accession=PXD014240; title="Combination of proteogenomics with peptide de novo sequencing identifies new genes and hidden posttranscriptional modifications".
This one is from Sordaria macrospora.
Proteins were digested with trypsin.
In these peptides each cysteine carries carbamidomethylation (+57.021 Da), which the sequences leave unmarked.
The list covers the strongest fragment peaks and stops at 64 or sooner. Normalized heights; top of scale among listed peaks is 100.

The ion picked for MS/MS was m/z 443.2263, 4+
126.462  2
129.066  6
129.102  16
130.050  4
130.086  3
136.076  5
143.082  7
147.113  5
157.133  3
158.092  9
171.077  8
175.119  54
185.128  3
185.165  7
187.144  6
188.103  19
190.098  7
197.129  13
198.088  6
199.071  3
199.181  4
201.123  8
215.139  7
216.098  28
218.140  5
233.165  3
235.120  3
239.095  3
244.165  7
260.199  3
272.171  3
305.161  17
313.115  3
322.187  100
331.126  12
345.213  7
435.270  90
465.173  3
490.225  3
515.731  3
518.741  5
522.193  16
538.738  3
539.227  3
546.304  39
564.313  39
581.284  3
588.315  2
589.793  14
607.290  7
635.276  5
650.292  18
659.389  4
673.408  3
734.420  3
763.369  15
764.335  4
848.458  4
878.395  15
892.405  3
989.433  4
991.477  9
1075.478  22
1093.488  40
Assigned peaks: 175.119 is y1+; 322.187 is y2+; 435.270 is y3+; 218.140 is y3++; 564.313 is y4+; 734.420 is y6+; 216.098 is b2+; 331.126 is b3+; 518.741 is b9++; 1093.488 is b10+; 158.092 is y1-NH3+; 305.161 is y2-NH3+; 546.304 is y4-H2O+; 659.389 is y5-H2O+; 198.088 is b2-H2O+; 199.071 is b2-NH3+; 313.115 is b3-H2O+; 1075.478 is b10-H2O+; 538.738 is b10-NH3++; 188.103 is a2+; 235.120 is int PH; 465.173 is int PHDD; 522.193 is int PHDDG; 635.276 is int PHDDGL
Matches:
1. NTDIKPHDDGLEIFR, very strong
Modifications: none
Theoretical neutral mass: 1768.8744 Da
Matched intensity: 68%
Protein: Protein kinase domain-containing protein (SMACR_04121, A0A8S8ZJT8)
Protein positions: 36-50
Species: Sordaria macrospora
Measured neutral mass: 1768.876 Da
Residues the ladder does not order: N1-T2, I4-D9